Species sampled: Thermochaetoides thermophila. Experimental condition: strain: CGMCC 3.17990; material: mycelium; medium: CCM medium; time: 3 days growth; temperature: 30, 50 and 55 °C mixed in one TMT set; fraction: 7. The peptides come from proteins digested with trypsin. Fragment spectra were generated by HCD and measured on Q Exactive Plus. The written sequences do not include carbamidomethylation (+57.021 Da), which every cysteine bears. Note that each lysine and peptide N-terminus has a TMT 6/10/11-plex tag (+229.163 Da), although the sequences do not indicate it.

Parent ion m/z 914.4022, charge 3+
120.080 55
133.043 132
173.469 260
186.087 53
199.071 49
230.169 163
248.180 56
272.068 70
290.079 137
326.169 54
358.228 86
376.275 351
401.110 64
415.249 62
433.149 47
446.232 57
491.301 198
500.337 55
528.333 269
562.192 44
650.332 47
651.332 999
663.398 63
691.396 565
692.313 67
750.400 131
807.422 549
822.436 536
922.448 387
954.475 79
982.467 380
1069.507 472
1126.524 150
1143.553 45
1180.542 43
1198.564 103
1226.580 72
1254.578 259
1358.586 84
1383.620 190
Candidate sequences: {"QGLYMCSGQECEFDGVCDK": "firm"}
PTMs: only the fixed ones
Chemical formula: C108[13C]8H179N27[15N]2O39S4
Precursor mass error: -5.8 ppm
Intensity explained: 91%
Backbone bonds with an ion: 17 of 18
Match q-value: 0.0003
Protein: Glucanase (CTHT_0045780, G0S9G3)
Location: 232-250
Species: Chaetomium thermophilum
What each peak is: 120.080 (imm F); 133.043 (imm C(cam)); 186.087 (GQ internal); 230.169 (cleaved tag); 272.068 (EC-H2O internal); 290.079 (EC internal); 326.169 (y3^2); 358.228 (b1); 376.275 (y1); 415.249 (b2); 433.149 (CSGQ internal); 491.301 (y2); 500.337 (a3); 528.333 (b3); 651.332 (y3); 663.398 (a4); 691.396 (b4); 750.400 (y4); 807.422 (y5); 822.436 (b5); 922.448 (y6); 954.475 (a6); 982.467 (b6); 1069.507 (b7); 1126.524 (b8); 1180.542 (y8-H2O); 1198.564 (y8); 1226.580 (a9); 1254.578 (b9); 1358.586 (y9); 1383.620 (b10)